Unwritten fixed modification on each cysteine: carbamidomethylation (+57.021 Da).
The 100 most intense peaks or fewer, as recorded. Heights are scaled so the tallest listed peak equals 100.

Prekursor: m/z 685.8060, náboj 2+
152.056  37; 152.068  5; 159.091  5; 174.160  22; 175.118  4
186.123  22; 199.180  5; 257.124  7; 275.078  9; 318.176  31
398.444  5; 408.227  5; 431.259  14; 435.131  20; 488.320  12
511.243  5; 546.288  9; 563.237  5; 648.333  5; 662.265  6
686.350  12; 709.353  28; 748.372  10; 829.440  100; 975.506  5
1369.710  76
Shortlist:
  [-17.0265]-QYCNIYDIGNK: 99%
Molecular formula: C60H87N15O20S
Theoretical neutral mass: 1369.5973 Da
Cleavages seen: 5 of 10
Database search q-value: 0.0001
From protein: Aspartic protease 6 (asp-6, O01530)
Residues: 369-379
Measured neutral mass: 1369.597 Da
Marked peaks: 318.176 (y3) | 431.259 (y4) | 435.131 (b3) | 546.288 (y5) | 662.265 (b5) | 709.353 (y6)

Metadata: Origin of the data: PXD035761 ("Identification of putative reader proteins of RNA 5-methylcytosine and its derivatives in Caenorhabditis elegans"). Taxonomy: Caenorhabditis elegans. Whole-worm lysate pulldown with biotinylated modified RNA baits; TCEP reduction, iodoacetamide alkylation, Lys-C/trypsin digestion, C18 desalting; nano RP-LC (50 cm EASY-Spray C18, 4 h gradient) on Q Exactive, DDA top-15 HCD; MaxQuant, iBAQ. Recorded for this sample: material: whole worm lysate, RNA bait pulldown; time: gravid adult; medium: NGM plates with E. coli HB101. Digestion protease: trypsin. Note that the instrument was Q Exactive. Charge deconvolution was applied to those fragments whose charge was readable.